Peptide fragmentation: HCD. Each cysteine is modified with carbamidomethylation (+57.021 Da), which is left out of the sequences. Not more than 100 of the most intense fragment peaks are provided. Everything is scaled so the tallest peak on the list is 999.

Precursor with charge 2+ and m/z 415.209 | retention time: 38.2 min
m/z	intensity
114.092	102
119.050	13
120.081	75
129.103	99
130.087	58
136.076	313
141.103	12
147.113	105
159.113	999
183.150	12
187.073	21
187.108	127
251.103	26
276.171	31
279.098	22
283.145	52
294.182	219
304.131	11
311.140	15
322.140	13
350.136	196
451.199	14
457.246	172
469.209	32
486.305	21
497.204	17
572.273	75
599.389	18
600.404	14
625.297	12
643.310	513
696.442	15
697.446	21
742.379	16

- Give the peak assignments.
  120.081,imm F
129.103,y1-18
130.087,y1-17
136.076,imm Y
147.113,y1
159.113,a2
187.073,int AD
187.108,b2
251.103,int DY-28
276.171,y2-18
279.098,int DY
283.145,int YF-28
294.182,y2
311.140,int YF
350.136,int ADY
457.246,y3
497.204,int ADYF
572.273,y4
625.297,y5-18
643.310,y5
742.379,y6

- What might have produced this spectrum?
  SVADYFK 99%

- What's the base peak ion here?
  m/z 159.113 corresponds to a2, i.e. the first 2 residues (SV), charge 1+, minus CO.

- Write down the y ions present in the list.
  y1, y2, y3, y4, y5 and y6.

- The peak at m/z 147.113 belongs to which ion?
  m/z 147.113 is identified as y1, representing the last residue (K), charge 1+.

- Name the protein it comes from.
  RNA-binding protein FUS (FUS, P35637), residues 300 to 306.